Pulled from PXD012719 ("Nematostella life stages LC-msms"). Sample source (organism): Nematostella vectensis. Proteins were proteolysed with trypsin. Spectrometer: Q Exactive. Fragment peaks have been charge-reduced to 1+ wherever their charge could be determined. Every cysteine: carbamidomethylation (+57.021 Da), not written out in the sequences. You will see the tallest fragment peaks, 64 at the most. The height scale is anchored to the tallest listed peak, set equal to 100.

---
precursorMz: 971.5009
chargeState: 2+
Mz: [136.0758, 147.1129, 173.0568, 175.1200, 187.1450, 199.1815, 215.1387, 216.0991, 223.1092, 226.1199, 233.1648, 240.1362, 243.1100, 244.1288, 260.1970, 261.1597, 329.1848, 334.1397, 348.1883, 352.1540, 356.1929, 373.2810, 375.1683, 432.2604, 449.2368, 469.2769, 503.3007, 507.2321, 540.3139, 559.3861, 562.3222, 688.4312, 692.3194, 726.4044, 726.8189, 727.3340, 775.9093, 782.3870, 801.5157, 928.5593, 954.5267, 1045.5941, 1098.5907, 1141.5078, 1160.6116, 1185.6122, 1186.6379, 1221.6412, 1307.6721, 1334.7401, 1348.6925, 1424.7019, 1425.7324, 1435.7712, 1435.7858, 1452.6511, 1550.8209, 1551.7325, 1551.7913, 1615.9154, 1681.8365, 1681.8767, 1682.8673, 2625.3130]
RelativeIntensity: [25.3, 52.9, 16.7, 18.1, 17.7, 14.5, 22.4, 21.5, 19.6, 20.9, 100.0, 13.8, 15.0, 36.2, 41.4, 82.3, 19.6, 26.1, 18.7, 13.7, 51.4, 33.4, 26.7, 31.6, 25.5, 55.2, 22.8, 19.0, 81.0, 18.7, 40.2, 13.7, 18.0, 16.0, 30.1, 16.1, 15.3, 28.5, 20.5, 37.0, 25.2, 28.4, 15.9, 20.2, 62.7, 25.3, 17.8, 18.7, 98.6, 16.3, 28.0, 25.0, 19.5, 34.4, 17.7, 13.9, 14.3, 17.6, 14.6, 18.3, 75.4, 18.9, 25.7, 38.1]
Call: FIMDKFDEDIESVLIK
Assignment confidence: almost certain
Other contenders: n/a
PTMs: none | Formula: C89H140N18O28S | Precursor error: +3.5 ppm | Intensity explained: 46% | From protein: Saposin B-type domain-containing protein (NEMVEDRAFT_v1g238751, A7RJI4) | Position in protein: 91-106 | Species: Nematostella vectensis | Precursor neutral mass: 1940.987 Da | Order taken from the database: F1-I2, E8-D9, S12-V13
Assignments: 147.1129: y(1); 233.1648: a(2); 244.1288: int(DK); 260.1970: y(2); 261.1597: b(2); 373.2810: y(3); 507.2321: b(4); 559.3861: y(5); 688.4312: y(6); 692.3194: b(11)^2+; 726.8189: b(12)-H2O^2+; 775.9093: y(13)^2+; 782.3870: b(6); 801.5157: y(7); 1045.5941: y(9); 1141.5078: b(9); 1160.6116: y(10); 1307.6721: y(11); 1435.7712: y(12); 1452.6511: b(12)-H2O; 1550.8209: y(13); 1551.7325: b(13)-H2O; 1681.8365: y(14)